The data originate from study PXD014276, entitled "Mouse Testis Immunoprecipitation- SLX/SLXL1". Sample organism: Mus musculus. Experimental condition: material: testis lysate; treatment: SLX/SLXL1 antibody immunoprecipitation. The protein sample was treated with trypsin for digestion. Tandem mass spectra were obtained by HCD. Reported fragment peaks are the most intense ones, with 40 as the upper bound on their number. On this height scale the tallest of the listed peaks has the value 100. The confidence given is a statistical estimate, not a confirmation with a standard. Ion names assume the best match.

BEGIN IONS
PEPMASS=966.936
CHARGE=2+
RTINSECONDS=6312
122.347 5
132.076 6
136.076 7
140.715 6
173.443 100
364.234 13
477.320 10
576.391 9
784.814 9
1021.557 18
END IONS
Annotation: 364.234 (b3 +ILH); 477.320 (b4 +L); 576.391 (b5 +V); 1021.557 (b10); 136.076 (imm(Y))
Ranked matches: {"ILHLVMADGAYQEDNDE": 0.90}
Modifications: none; Calculated mass: 1931.8571 Da; Cleavages seen: 4 of 16; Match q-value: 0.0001; Protein: Serine/threonine-protein kinase Nek1 (Nek1, P51954); Residues: 1187-1203; Taxon: Mus musculus; Neutral mass: 1931.857 Da; Residues the ladder does not order: I1-H3, M6-A10, Y11-E17